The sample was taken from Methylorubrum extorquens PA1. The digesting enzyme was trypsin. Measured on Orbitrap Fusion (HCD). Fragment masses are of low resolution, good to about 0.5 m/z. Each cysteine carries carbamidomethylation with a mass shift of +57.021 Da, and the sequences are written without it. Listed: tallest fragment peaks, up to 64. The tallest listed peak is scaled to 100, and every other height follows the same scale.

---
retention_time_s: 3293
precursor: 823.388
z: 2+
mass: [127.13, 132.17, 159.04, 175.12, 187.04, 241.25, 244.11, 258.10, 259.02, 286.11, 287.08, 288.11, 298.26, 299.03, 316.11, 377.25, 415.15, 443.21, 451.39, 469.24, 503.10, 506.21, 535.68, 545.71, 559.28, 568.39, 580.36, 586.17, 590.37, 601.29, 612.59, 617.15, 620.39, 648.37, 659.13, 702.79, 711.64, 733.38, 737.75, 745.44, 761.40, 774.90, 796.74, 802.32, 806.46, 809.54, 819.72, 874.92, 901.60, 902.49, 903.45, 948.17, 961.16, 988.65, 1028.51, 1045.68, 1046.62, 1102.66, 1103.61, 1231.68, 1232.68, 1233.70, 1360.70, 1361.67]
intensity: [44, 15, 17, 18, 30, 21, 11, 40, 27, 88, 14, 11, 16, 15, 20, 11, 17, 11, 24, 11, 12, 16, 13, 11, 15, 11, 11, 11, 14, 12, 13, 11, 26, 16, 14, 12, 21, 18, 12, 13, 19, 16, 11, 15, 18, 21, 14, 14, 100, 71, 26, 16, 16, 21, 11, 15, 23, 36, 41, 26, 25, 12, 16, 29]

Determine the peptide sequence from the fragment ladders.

The precursor ion at m/z 823.388 carries charge 2+, so its neutral mass is 1644.761 Da.

y ions read from the C-terminal end; the starting point is water plus a proton (19.018):
y1 175.12: +156.10 = R
y3 377.25: +202.13 = tentatively A + M, or D + S, or T + T, order unknown
y4 506.21: +128.96 = E
y5 620.39: +114.18 = N
y6 733.38: +112.99 = L/I
y8 901.60: +168.22 = tentatively A + P, order unknown
y9 988.65: +87.05 = S
y10 1045.68: +57.03 = G
y11 1102.66: +56.98 = G
y12 1231.68: +129.02 = E
y13 1360.70: +129.02 = E
MH+ minus the last y ion: 285.07 = tentatively E + R, or V + W, order unknown

The b series goes from the N-terminus, and its starting value is a proton (1.007):
b2 286.11: +285.10 = tentatively E + R, or V + W, order unknown
b3 415.15: +129.04 = E
b 601.29: +186.14 = tentatively W, or A + D, or E + G, or S + V, order unknown
b 745.44: +144.15 = tentatively G + S, order unknown

These singly charged ions give only part of the sequence: {285.10}EEGGS{168.22}LNE{202.13}R. L = Leu or Ile.

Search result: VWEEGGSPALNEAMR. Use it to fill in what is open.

285.10 Da is VW, whose residues add up to 285.148.
168.22 Da is PA, whose residues add up to 168.090.
202.13 Da is AM, whose residues add up to 202.078.
Calculated mass 1644.757 Da; observed 1644.761 Da.

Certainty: high
Fragment assignments: 175.12 [y1] | 377.25 [y3] | 506.21 [y4] | 620.39 [y5] | 733.38 [y6] | 901.60 [y8] | 451.39 [y8(2+)] | 988.65 [y9] | 1045.68 [y10] | 1102.66 [y11] | 1231.68 [y12] | 1360.70 [y13] | 286.11 [b2] | 415.15 [b3] | 601.29 [b5] | 745.44 [b7] | 1028.51 [y10-17] | 258.10 [a2] | 159.04 [imm. W] | 902.49 [y8 isotope] | 1232.68 [y12 isotope]